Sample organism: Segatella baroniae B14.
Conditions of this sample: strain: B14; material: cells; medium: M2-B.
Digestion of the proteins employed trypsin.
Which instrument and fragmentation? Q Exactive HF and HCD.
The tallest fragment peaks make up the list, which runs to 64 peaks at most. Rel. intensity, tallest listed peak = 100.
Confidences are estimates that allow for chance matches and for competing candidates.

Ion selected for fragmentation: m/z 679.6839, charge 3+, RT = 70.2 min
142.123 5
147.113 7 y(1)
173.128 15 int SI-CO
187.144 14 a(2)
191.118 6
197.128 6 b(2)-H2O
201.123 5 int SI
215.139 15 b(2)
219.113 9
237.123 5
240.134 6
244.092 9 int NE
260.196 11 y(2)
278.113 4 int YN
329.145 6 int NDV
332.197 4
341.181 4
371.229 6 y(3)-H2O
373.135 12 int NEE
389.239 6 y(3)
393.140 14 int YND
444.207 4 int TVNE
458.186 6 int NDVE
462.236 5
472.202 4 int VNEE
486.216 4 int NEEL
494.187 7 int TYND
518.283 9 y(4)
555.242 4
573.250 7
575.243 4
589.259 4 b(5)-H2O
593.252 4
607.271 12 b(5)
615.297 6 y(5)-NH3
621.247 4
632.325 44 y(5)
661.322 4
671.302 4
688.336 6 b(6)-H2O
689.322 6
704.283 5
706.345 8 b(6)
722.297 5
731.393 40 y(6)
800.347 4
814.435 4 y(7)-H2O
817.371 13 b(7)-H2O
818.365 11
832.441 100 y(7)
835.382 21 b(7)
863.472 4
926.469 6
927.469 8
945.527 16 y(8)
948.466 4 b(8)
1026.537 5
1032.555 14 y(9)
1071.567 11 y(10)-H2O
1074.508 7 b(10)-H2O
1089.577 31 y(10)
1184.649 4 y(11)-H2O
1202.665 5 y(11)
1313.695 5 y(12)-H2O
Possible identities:
#1 LTYNDVEIGSITVNEELK | 99%
Modified residues: none; Monoisotopic mass: 2036.0314 Da; Intensity explained: 80%; Bonds covered: 14 of 17; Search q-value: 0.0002; Protein's organism: Segatella baroniae; Observed mass: 2036.030 Da